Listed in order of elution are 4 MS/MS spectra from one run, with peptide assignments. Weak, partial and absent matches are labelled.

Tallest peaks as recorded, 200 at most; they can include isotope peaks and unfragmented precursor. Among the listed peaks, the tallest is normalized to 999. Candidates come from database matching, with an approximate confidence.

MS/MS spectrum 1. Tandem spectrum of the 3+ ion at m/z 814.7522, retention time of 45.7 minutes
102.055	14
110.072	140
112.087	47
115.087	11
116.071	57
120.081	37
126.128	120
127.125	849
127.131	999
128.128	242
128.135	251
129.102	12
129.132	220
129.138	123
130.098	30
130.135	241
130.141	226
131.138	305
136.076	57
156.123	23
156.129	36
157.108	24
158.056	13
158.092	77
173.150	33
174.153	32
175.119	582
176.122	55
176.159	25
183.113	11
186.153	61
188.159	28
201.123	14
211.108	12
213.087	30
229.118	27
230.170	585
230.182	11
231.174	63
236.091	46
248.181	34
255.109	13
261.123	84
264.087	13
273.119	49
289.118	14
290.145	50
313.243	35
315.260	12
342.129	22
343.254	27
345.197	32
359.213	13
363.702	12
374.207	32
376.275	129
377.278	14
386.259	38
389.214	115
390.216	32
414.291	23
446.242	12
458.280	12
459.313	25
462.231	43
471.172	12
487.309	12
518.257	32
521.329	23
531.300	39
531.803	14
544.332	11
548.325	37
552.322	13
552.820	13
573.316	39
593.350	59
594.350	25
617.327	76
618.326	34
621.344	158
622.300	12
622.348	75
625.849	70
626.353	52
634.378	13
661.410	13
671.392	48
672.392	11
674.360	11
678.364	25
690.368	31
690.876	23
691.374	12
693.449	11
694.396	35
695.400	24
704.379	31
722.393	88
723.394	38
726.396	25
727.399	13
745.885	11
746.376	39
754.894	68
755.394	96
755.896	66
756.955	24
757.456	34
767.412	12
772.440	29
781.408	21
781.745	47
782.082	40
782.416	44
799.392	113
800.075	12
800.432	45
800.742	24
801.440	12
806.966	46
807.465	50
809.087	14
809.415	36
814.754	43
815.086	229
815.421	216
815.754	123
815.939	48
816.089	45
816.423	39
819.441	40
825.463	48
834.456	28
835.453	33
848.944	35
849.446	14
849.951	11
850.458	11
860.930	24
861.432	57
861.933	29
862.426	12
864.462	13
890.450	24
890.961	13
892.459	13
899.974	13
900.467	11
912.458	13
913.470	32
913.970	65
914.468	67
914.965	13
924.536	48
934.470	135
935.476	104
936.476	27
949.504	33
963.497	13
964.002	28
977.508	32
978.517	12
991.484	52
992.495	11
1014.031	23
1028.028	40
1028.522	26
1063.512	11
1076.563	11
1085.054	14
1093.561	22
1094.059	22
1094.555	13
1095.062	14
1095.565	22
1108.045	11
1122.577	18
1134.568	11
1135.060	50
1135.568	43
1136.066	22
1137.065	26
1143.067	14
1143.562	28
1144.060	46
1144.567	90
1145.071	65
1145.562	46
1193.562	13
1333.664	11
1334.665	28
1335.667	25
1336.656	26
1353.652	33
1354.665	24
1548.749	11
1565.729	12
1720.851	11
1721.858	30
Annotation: 127.131 [reporter ion], 127.125 [reporter ion], 230.170 [tag ion], 175.119 [y1], 131.138 [reporter ion], 128.135 [reporter ion], 128.128 [reporter ion], 130.135 [reporter ion], 130.141 [reporter ion], 129.132 [reporter ion], 621.344 [b2], 934.470 [b5], 129.138 [reporter ion], 126.128 [reporter ion], 389.214 [y3], 935.476 [b5 isotope], 755.394 [y10^2 isotope], 722.393 [b3], 158.092 [y1-NH3], 617.327 [y5], 622.348 [b2 isotope], 625.849 [y8^2], 754.894 [y10^2], 914.468 [b10^2 2nd isotope], 755.896 [y10^2 2nd isotope], 913.970 [b10^2 isotope], 231.174 [tag ion isotope], 593.350 [a2], 136.076 [imm(Y)], 176.122 [y1 isotope], 626.353 [y8^2 isotope], 290.145 [y2], 273.119 [y2-NH3], 112.087 [imm(R-NH3)], 814.754 [precursor^3], 819.441 [b4], 746.376 [y6], 723.394 [b3 isotope], 120.081 [imm(F)], 848.944 [b9^2], 694.396 [a3], 618.326 [y5 isotope], 518.257 [y4], 390.216 [y3 isotope], 913.470 [b10^2], 690.368 [y9^2], 704.379 [b3-H2O], 936.476 [b5 2nd isotope], 594.350 [a2 isotope], 157.108 [y1-H2O], 695.400 [a3 isotope], 860.930 [y12^2], 690.876 [y9^2 isotope], 342.129 [internal-PDE], 102.055 [imm(E)], 849.446 [b9^2 isotope], 552.322 [y7^2], 634.378 [internal-EFK(tmt)], 914.965 [b10^2 3rd isotope], 552.820 [y7^2 isotope], 471.172 [internal-PDEE], 691.374 [y9^2 2nd isotope], 745.885 [y10-H2O^2], 849.951 [b9^2 2nd isotope], 1134.568 [b14^2], 1063.512 [b6], 1720.851 [y12], 850.458 [b9^2 3rd isotope]
Suggested sequence: (tmt)-YK(succ)TPDEEFK(tmt)EVEVDR
Confidence: probable, 90%
Alternatives: none found

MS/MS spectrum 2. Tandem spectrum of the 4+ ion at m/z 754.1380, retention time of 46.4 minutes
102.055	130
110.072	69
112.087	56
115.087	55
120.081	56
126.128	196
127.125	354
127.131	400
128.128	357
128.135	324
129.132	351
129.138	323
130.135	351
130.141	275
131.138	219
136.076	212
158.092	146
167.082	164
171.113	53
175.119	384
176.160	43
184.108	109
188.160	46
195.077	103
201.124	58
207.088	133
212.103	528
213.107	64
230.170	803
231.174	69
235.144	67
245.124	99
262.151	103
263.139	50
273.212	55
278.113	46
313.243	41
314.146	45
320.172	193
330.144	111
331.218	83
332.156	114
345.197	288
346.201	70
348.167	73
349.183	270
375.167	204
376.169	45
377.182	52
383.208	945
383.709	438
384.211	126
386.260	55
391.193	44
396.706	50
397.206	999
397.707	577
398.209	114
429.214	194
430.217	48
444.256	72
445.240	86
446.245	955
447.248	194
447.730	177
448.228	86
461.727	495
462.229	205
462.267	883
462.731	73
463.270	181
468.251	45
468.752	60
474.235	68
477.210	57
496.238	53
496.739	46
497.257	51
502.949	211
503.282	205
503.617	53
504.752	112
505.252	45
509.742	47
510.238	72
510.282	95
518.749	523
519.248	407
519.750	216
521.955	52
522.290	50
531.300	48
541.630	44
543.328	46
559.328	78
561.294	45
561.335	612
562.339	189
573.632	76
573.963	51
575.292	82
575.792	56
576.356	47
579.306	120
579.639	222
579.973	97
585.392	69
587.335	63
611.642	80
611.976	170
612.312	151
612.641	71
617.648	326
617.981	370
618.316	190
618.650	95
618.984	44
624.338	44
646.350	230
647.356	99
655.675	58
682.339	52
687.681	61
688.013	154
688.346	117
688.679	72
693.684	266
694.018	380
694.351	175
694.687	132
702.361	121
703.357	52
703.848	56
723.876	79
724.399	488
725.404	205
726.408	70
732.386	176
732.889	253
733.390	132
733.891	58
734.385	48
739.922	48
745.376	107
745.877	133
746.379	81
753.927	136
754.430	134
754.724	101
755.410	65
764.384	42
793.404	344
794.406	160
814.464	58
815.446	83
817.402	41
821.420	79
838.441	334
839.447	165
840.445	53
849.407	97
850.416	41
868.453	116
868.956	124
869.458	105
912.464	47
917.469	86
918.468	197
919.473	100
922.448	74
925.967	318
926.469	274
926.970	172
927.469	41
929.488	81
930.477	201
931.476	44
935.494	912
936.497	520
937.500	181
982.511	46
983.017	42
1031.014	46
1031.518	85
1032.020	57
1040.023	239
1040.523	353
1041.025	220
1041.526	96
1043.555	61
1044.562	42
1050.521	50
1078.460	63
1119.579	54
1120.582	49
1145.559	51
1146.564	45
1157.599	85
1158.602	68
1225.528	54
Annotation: 397.206 [b5^2], 446.245 [b2], 935.494 [y8], 462.267 [y4], 230.170 [tag ion], 561.335 [y5], 397.707 [b5^2 isotope], 212.103 [internal-PN], 518.749 [b7^2], 936.497 [y8 isotope], 461.727 [b6^2], 724.399 [y6], 519.248 [b7^2 isotope], 127.131 [reporter ion], 175.119 [y1], 694.018 [b15^3 isotope], 617.981 [b13^3 isotope], 128.128 [reporter ion], 127.125 [reporter ion], 1040.523 [b15^2 isotope], 129.132 [reporter ion], 130.135 [reporter ion], 793.404 [b5], 838.441 [y7], 617.648 [b13^3], 128.135 [reporter ion], 129.138 [reporter ion], 925.967 [b13^2], 130.141 [reporter ion], 926.469 [b13^2 isotope], 349.183 [y3], 693.684 [b15^3], 1040.023 [b15^2], 579.639 [b12^3 isotope], 1041.025 [b15^2 2nd isotope], 131.138 [reporter ion], 519.750 [b7^2 2nd isotope], 136.076 [imm(Y)], 502.949 [b9^3], 462.229 [b6^2 isotope], 503.282 [b9^3 isotope], 725.404 [y6 isotope], 375.167 [internal-PNY], 918.468 [y8-NH3], 126.128 [reporter ion], 447.248 [b2 isotope], 618.316 [b13^3 2nd isotope], 562.339 [y5 isotope], 463.270 [y4 isotope], 937.500 [y8 2nd isotope], 694.351 [b15^3 2nd isotope], 926.970 [b13^2 2nd isotope], 839.447 [y7 isotope], 794.406 [b5 isotope], 158.092 [y1-NH3], 694.687 [b15^3 3rd isotope], 102.055 [imm(E)], 868.956 [b12^2 isotope], 579.306 [b12^3], 868.453 [b12^2], 332.156 [y3-NH3], 398.209 [b5^2 2nd isotope], 184.108 [internal-PN-CO], 869.458 [b12^2 2nd isotope], 262.151 [y2], 919.473 [y8-NH3 isotope], 245.124 [y2-NH3], 579.973 [b12^3 2nd isotope], 1041.526 [b15^2 3rd isotope], 618.650 [b13^3 3rd isotope], 445.240 [y4-NH3], 1031.518 [b15-NH3^2], 331.218 [b1], 575.292 [b8^2], 821.420 [y7-NH3], 559.328 [b3], 922.448 [b6], 462.731 [b6^2 2nd isotope], 348.167 [internal-LN(-nh3)H], 444.256 [y4-H2O], 510.238 [b7-NH3^2], 726.408 [y6 2nd isotope], 110.072 [imm(H)], 231.174 [tag ion isotope], 585.392 [internal-NLK(tmt)], 474.235 [internal-PNYV], 235.144 [internal-YV-CO], 213.107 [internal-PN isotope], 587.335 [internal-K(tmt)GGD], 201.124 [internal-LS], 1032.020 [b15-NH3^2 isotope], 477.210 [internal-LN(-nh3)HE], 112.087 [imm(R-NH3)], 575.792 [b8^2 isotope], 503.617 [b9^3 2nd isotope], 840.445 [y7 2nd isotope], 521.955 [b10^3], 377.182 [internal-NYV], 263.139 [internal-YV], 1050.521 [y9], 522.290 [b10^3 isotope], 509.742 [b7-H2O^2], 982.511 [b14^2], 1031.014 [b15-H2O^2], 543.328 [y5-H2O], 278.113 [internal-NY], 376.169 [internal-PNY isotope], 468.251 [y8^2], 983.017 [b14^2 isotope], 927.469 [b13^2 3rd isotope]
Suggested sequence: (tmt)-TDLN(-nh3)HENLK(tmt)GGDDLDPNYVLSSR
Confidence: likely, 75%
Alternatives: none found

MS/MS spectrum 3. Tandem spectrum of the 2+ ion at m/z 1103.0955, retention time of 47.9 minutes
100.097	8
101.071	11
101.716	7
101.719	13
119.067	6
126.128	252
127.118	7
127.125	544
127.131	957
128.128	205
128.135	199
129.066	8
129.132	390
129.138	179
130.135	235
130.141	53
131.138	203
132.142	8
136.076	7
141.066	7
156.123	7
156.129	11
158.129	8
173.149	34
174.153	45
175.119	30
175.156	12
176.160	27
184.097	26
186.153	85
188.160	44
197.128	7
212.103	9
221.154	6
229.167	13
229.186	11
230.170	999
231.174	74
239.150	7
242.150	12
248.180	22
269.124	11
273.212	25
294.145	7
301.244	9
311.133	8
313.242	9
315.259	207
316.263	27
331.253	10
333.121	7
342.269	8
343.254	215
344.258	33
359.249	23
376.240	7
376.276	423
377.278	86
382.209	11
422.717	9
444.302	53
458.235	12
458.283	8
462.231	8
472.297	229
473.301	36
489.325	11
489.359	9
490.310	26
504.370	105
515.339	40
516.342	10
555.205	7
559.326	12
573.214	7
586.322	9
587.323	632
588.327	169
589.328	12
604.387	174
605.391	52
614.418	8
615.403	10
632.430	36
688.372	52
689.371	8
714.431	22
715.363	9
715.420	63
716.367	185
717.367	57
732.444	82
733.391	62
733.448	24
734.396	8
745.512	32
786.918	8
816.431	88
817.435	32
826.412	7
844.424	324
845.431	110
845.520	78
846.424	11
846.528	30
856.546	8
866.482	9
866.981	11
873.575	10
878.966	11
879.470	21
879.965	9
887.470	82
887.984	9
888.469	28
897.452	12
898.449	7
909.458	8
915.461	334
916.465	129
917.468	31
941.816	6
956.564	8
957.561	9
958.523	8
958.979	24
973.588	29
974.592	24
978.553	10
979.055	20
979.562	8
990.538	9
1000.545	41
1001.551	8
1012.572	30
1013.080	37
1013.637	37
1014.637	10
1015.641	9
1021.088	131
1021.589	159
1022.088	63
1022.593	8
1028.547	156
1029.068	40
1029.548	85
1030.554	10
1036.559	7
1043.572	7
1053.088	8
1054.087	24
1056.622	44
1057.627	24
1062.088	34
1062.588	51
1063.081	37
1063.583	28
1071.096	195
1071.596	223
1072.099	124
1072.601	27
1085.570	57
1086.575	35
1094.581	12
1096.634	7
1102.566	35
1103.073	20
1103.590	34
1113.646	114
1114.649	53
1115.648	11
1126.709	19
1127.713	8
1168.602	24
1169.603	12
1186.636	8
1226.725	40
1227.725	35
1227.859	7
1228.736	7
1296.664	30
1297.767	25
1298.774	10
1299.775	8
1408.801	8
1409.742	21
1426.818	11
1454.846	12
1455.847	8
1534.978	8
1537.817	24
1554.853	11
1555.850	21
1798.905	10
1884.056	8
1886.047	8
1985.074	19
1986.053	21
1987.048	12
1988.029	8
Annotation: 230.170 [tag ion], 127.131 [reporter ion], 587.323 [b3], 127.125 [reporter ion], 376.276 [y1], 129.132 [reporter ion], 915.461 [b6], 844.424 [b5], 126.128 [reporter ion], 130.135 [reporter ion], 472.297 [b2], 1071.596 [precursor-CH4SO^2 isotope], 343.254 [b1], 315.259 [a1], 128.128 [reporter ion], 131.138 [reporter ion], 128.135 [reporter ion], 1071.096 [precursor-CH4SO^2], 716.367 [b4], 129.138 [reporter ion], 604.387 [y2], 588.327 [b3 isotope], 1028.547 [b7], 916.465 [b6 isotope], 1072.099 [precursor-CH4SO^2 2nd isotope], 1113.646 [y7-CH4SO], 845.431 [b5 isotope], 816.431 [a5], 377.278 [y1 isotope], 1029.548 [b7 isotope], 887.470 [a6], 732.444 [y3], 231.174 [tag ion isotope], 715.420 [y3-NH3], 1085.570 [b8], 717.367 [b4 isotope], 130.141 [reporter ion], 444.302 [a2], 1114.649 [y7-CH4SO isotope], 688.372 [a4], 605.391 [y2 isotope], 1056.622 [y6-CH4SO], 1000.545 [a7], 1226.725 [y8-CH4SO], 473.301 [b2 isotope], 1086.575 [b8 isotope], 1227.725 [y8-CH4SO isotope], 344.258 [b1 isotope], 817.435 [a5 isotope], 917.468 [b6 2nd isotope], 1296.664 [b10-CH4SO], 973.588 [y5], 888.469 [a6 isotope], 316.263 [a1 isotope], 1072.601 [precursor-CH4SO^2 3rd isotope], 1297.767 [y9-CH4SO], 1057.627 [y6-CH4SO isotope], 974.592 [y5 isotope], 733.448 [y3 isotope], 1168.602 [b9-CH4SO], 359.249 [y1-NH3], 714.431 [y3-H2O], 1409.742 [b11-CH4SO], 242.150 [internal-QL], 589.328 [b3 2nd isotope], 897.452 [b6-H2O], 1169.603 [b9-CH4SO isotope], 1094.581 [precursor-NH3^2], 559.326 [a3], 1115.648 [y7-CH4SO 2nd isotope], 101.071 [imm(Q)], 1298.774 [y9-CH4SO isotope], 1030.554 [b7 2nd isotope], 957.561 [y5-NH3 isotope], 689.371 [a4 isotope], 1001.551 [a7 isotope], 956.564 [y5-NH3], 132.142 [reporter ion isotope], 1299.775 [y9-CH4SO 2nd isotope], 1228.736 [y8-CH4SO 2nd isotope], 127.118 [reporter ion], 333.121 [internal-GM(ox)Q], 826.412 [b5-H2O], 898.449 [b6-H2O isotope]
Suggested sequence: (tmt)-IEDEQALGM(ox)QLQK(succ)K(tmt)
Confidence: probable, 90%
Alternatives: none found

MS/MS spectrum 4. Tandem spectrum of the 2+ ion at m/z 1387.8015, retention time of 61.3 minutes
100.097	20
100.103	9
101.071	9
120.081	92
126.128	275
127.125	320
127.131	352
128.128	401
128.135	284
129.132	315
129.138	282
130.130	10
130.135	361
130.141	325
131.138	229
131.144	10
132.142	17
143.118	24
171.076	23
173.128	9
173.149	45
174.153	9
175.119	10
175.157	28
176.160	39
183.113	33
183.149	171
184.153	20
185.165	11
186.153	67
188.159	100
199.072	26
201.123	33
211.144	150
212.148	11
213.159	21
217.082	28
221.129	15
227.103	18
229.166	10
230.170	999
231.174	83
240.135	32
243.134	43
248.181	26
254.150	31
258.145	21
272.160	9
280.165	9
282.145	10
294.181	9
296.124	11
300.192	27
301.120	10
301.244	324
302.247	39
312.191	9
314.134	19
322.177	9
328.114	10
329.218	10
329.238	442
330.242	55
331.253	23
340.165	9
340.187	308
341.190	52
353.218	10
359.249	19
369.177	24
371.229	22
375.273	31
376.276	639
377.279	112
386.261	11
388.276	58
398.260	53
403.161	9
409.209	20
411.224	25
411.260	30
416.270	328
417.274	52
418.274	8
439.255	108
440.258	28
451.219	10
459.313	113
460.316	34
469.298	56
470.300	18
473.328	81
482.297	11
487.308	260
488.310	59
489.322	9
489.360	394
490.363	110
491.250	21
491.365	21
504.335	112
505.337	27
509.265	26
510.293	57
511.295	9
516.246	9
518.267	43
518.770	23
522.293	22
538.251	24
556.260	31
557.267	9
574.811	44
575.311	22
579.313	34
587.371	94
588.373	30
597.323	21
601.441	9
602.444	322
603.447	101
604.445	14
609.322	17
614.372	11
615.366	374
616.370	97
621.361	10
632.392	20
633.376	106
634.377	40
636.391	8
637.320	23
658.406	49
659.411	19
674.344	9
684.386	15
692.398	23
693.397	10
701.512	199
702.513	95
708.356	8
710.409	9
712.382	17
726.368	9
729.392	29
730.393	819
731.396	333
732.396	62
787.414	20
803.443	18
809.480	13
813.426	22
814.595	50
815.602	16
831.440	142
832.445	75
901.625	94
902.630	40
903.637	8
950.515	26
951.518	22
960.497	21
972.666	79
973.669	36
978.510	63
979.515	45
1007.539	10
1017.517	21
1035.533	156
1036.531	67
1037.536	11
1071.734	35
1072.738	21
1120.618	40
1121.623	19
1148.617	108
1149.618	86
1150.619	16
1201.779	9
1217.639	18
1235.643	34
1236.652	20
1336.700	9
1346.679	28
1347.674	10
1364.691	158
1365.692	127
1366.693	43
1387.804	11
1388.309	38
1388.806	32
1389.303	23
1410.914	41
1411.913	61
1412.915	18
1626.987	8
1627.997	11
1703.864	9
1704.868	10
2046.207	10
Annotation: 230.170 [tag ion], 730.393 [b5], 376.276 [y1], 329.238 [b1], 128.128 [reporter ion], 489.360 [y2], 615.366 [b4], 130.135 [reporter ion], 127.131 [reporter ion], 731.396 [b5 isotope], 416.270 [b2], 130.141 [reporter ion], 301.244 [a1], 602.444 [y3], 127.125 [reporter ion], 129.132 [reporter ion], 340.187 [internal-EPL], 128.135 [reporter ion], 129.138 [reporter ion], 126.128 [reporter ion], 487.308 [b3], 131.138 [reporter ion], 701.512 [y4], 183.149 [internal-PL-CO], 1364.691 [b11], 1035.533 [b8], 211.144 [internal-PL], 831.440 [b6], 1365.692 [b11 isotope], 459.313 [a3], 377.279 [y1 isotope], 490.363 [y2 isotope], 1148.617 [b9], 439.255 [internal-PLEV], 603.447 [y3 isotope], 616.370 [b4 isotope], 702.513 [y4 isotope], 901.625 [y6], 587.371 [a4], 120.081 [imm(F)], 1149.618 [b9 isotope], 231.174 [tag ion isotope], 972.666 [y7], 832.445 [b6 isotope], 1036.531 [b8 isotope], 978.510 [b7], 732.396 [b5 2nd isotope], 1411.913 [y11 isotope], 488.310 [b3 isotope], 388.276 [a2], 510.293 [internal-PLEVA], 469.298 [b3-H2O], 330.242 [b1 isotope], 398.260 [b2-H2O], 341.190 [internal-EPL isotope], 417.274 [b2 isotope], 814.595 [y5], 979.515 [b7 isotope], 243.134 [internal-LE], 1366.693 [b11 2nd isotope], 1410.914 [y11], 1120.618 [a9], 902.630 [y6 isotope], 302.247 [a1 isotope], 973.669 [y7 isotope], 1071.734 [y8], 460.316 [a3 isotope], 1235.643 [b10], 201.123 [internal-IS], 183.113 [internal-IS-H2O], 240.135 [internal-GIS-H2O], 254.150 [internal-ASI-H2O], 588.373 [a4 isotope], 217.082 [internal-N(deam)T], 1346.679 [b11-H2O], 440.258 [internal-PLEV isotope], 300.192 [internal-SIV], 199.072 [internal-N(deam)T-H2O], 950.515 [a7], 813.426 [b6-H2O], 371.229 [internal-VASI], 951.518 [a7 isotope], 960.497 [b7-H2O], 491.365 [y2 2nd isotope], 213.159 [internal-IV], 1017.517 [b8-H2O], 1072.738 [y8 isotope], 258.145 [internal-GIS], 597.323 [internal-PLEVAS], 184.153 [internal-PL-CO isotope], 1236.652 [b10 isotope], 1121.623 [a9 isotope], 314.134 [internal-SEP], 359.249 [y1-NH3], 1412.915 [y11 2nd isotope], 470.300 [b3-H2O isotope], 1217.639 [b10-H2O], 803.443 [a6], 227.103 [internal-EP], 132.142 [reporter ion isotope], 712.382 [b5-H2O], 1150.619 [b9 2nd isotope], 815.602 [y5 isotope], 604.445 [y3 2nd isotope], 185.165 [internal-IV-CO], 1387.804 [precursor^2], 212.148 [internal-PL isotope], 1627.997 [y13 isotope], 296.124 [internal-SEP-H2O], 1037.536 [b8 2nd isotope], 1007.539 [a8], 1704.868 [b14 isotope], 130.130 [reporter ion], 1347.674 [b11-H2O isotope], 131.144 [reporter ion], 511.295 [internal-PLEVA isotope], 101.071 [imm(Q)], 1336.700 [a11], 272.160 [internal-ASI], 173.128 [internal-IS-CO], 322.177 [internal-EPL-H2O], 1703.864 [b14], 903.637 [y6 2nd isotope], 418.274 [b2 2nd isotope], 1626.987 [y13]
Suggested sequence: (tmt)-VSAQN(deam)TFGISEPLEVASIVIIK(tmt)
Confidence: confident, 99%
Alternatives: none found

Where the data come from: The sample comes from Mus musculus. Experimental condition: strain: C57BL/6 background; material: tibialis anterior muscle; health: mixed: healthy and Duchenne muscular dystrophy models; time: 16 weeks of age; multiplexed genotypes: wild type, mdx, mdx52 (3 mice each); fraction: IEF fraction 17. Digest: trypsin. Instrument: Q Exactive; fragmentation: HCD.